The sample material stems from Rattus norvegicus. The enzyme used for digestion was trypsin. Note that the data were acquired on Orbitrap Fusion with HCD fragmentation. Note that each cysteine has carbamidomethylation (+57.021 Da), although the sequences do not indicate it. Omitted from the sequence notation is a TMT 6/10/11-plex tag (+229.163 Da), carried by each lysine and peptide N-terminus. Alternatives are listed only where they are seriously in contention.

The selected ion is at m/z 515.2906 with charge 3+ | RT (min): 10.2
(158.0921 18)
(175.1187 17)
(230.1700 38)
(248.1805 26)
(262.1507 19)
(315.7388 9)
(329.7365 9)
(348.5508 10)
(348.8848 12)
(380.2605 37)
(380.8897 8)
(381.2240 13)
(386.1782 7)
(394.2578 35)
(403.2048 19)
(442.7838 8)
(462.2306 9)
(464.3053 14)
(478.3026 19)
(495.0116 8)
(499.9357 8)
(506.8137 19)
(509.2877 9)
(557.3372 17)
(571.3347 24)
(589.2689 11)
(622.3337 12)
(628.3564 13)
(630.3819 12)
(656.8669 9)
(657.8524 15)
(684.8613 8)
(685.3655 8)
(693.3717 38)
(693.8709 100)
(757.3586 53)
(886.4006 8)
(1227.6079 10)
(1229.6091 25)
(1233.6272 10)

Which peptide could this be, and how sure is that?
AKEPAGENGGR
How sure: secure

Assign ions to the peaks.
y1 +R 175.12; y4 +NGG 403.20; y6 +GE 589.27; y8 +PA 757.36; y9 +E 886.40; y10^2 +K 622.33; b2^2 +AK 329.74; b3^2 +E 394.26; b4^2 +P 442.78; b5^2 +A 478.30; b6^2 +G 506.81; b7^2 +E 571.33; b8^2 +N 628.36; b9^2 +G 656.87; y1-NH3 158.09; y4-NH3 386.18; p-H2O^3 509.29; cleaved tag 230.17

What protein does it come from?
NADPH--cytochrome P450 reductase (Por, P00388), residues 496 to 506.

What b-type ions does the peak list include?
b2, b3, b4, b5, b6, b7, b8 and b9.

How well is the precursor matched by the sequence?
Since the calculated m/z is 515.2913, the error works out to -1.3 ppm.